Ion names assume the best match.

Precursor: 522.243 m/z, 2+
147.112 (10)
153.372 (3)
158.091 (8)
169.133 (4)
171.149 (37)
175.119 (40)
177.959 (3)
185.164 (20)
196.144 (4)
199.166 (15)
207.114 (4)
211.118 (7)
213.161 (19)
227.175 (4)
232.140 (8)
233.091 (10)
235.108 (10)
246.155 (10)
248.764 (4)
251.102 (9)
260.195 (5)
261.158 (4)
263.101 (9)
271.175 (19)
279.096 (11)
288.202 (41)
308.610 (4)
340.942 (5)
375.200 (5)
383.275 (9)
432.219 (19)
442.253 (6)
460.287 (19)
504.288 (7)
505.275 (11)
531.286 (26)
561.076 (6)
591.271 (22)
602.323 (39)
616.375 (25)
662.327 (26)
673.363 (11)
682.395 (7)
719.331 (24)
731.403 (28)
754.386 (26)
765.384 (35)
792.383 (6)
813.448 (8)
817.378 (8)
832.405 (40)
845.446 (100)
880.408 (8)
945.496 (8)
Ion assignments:
175.119 → y1 +R
246.155 → y2 +A
375.200 → y3 +E
432.219 → y4 +G
531.286 → y5 +V
602.323 → y6 +A
765.384 → y7 +Y
880.408 → y8 +D
279.096 → b2 +YD
158.091 → y1-17
251.102 → a2
ID: YDYAVGEAR, confident, 99%
Mods: none; Backbone bonds with an ion: 8 of 8

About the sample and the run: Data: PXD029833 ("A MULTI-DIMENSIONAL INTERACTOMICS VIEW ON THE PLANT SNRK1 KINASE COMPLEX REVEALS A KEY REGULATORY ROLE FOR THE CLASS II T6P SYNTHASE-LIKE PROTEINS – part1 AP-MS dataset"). The sample originates from Arabidopsis thaliana. enzyme=trypsin.